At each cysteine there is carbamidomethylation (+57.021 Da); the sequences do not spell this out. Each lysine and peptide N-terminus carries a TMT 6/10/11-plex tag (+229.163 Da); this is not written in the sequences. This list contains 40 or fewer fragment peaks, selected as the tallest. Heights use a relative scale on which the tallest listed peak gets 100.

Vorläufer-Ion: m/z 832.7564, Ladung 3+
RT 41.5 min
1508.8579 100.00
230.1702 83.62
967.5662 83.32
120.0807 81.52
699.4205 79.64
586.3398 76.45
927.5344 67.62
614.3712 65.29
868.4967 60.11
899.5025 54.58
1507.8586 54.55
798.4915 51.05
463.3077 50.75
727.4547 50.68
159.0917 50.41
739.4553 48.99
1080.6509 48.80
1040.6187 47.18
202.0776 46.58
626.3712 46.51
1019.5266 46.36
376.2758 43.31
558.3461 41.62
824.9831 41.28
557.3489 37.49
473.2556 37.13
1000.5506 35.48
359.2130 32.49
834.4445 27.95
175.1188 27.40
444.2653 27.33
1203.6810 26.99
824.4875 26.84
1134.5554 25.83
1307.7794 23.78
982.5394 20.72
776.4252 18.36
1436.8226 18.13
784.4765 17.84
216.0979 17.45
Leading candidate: DVLGLGDTFNTDWGNTTATLR
Est. probability: 0.99
Elemental formula: C106[13C]4H171N28[15N]O37 | Cleavages seen: 11 of 20 | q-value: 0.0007 | Source protein: TonB-dependent receptor (EU348_07005, A0A411DKP0) | Protein positions: 322-342 | Measured neutral mass: 2495.247 Da | Residues whose order the peaks leave open: D1-V2, F9-T11, W13-G14, N15-L20
Peak assignments:
| m/z | ion |
|---|---|
| 175.1188 | y1+ |
| 776.4252 | y7+ |
| 1019.5266 | y9+ |
| 1134.5554 | y10+ |
| 444.2653 | b2+ |
| 557.3489 | b3+ |
| 614.3712 | b4+ |
| 727.4547 | b5+ |
| 784.4765 | b6+ |
| 899.5025 | b7+ |
| 1000.5506 | b8+ |
| 982.5394 | b8-H2O+ |
| 120.0807 | Imm-F |
| 159.0917 | Imm-W |
| 230.1702 | tag ion |
Looks chimeric with: ENLIVELYSK/2 at m/z 833.50, with y1+ 376.2758, y2+ 463.3077, b2+ 473.2556, b3+ 586.3398, y3+ 626.3712, b4+ 699.4205, y4+ 739.4553, b5+ 798.4915, y5+ 868.4967, b6+ 927.5344, y6+ 967.5662, b7+ 1040.6187, y7+ 1080.6509, b8+ 1203.6810, y9+ 1307.7794

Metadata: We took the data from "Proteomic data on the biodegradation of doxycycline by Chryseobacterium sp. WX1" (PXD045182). The sample was obtained from Chryseobacterium sp. P567. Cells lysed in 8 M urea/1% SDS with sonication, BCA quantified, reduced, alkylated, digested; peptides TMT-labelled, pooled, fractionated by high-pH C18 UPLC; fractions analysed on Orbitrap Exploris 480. Digestion enzyme: trypsin. Fragmentation was carried out by HCD, with Orbitrap Exploris 480 as the instrument.